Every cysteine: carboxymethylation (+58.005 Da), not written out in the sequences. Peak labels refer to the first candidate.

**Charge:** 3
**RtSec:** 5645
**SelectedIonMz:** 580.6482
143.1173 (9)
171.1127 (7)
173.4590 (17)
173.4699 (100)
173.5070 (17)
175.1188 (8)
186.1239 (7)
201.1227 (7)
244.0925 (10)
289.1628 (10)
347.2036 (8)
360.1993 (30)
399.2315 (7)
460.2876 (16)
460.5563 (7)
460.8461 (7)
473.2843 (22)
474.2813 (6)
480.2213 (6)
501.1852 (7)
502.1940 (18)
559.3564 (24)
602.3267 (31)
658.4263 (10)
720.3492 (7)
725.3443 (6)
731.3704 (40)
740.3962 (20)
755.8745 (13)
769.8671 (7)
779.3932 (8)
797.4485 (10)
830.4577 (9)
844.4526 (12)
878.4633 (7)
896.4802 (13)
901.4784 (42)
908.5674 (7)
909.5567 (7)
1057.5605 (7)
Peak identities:
y1 +R	175.12
y2 +N	289.16
y3 +A	360.20
y4 +I	473.28
y5 +E	602.33
y6 +E	731.37
y7 +L	844.45
y8 +G	901.48
y10 +GV	1057.56
b2 +VA	171.11
b9	740.40
b11 +VG	896.48
b11-H2O	878.46
a2	143.12
Rank 1: VAGALAEAGVGLEEIANR
Probability correct: 99%
Elemental formula: C74H126N22O26; Calculated mass: 1738.9214 Da; Error: +0.8 ppm; Share of listed intensity explained: 43%; Bonds covered: 11 of 17; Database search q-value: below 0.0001; Observed mass: 1738.923 Da

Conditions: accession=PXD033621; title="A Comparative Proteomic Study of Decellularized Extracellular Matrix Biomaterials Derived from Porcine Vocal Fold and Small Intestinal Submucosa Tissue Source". Taxon: Sus scrofa. Digestion protease: trypsin. The instrument used was Orbitrap Fusion.